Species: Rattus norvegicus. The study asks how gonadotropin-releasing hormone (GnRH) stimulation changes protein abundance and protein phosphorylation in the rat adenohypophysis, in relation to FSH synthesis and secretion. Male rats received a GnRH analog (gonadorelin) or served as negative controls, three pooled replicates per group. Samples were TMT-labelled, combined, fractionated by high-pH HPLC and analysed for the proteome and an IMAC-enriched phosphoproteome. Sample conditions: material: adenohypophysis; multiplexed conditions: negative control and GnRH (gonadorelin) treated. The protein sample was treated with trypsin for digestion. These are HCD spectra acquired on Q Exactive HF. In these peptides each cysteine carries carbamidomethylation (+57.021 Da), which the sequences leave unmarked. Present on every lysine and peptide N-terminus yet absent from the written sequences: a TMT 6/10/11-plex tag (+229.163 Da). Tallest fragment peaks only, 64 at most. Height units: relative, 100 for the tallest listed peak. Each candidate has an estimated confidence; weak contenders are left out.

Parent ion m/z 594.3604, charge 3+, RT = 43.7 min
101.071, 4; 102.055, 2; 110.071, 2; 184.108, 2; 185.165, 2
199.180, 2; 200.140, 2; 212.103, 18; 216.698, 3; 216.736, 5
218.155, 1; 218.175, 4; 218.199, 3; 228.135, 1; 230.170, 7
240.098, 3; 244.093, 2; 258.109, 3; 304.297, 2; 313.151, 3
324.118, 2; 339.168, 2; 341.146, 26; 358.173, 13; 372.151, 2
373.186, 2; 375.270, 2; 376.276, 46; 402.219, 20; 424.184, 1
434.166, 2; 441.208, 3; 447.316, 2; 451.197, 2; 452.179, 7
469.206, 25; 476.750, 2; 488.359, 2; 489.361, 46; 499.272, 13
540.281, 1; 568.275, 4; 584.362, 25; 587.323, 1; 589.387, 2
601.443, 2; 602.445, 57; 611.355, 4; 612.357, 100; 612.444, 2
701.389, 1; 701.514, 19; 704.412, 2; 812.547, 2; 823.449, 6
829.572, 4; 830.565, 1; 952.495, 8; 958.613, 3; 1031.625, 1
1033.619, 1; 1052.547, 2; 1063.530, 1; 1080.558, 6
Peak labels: {"y1+ +K": 376.276, "y2+ +I": 489.361, "y3+ +L": 602.445, "y4+ +V": 701.514, "y5+ +Q": 829.572, "y6+ +E": 958.613, "b2+ +GD": 402.219, "b3+ +P": 499.272, "b4+ +I": 612.357, "b6+ +PN": 823.449, "b7+ +E": 952.495, "b8+ +Q": 1080.558, "y5-NH3+": 812.547, "b8-NH3+": 1063.530, "a4+": 584.362, "internal-PN-CO": 184.108, "internal-QV-CO": 200.140, "internal-PN": 212.103, "internal-QV": 228.135, "internal-EQ-H2O": 240.098, "internal-NE": 244.093, "internal-EQ": 258.109, "internal-PNE": 341.146, "internal-NEQ": 372.151, "internal-PNEQ": 469.206, "internal-PNEQV": 568.275, "Q immonium": 101.071, "E immonium": 102.055, "intact tag": 230.170}
Proposed sequence: GDPIPNEQVLIK, probability 0.99
Calculated monoisotopic mass: 1780.0500 Da | Share of listed intensity explained: 84% | Bond coverage: 9 of 11 | Residues the ladder does not order: G1-D2, P5-N6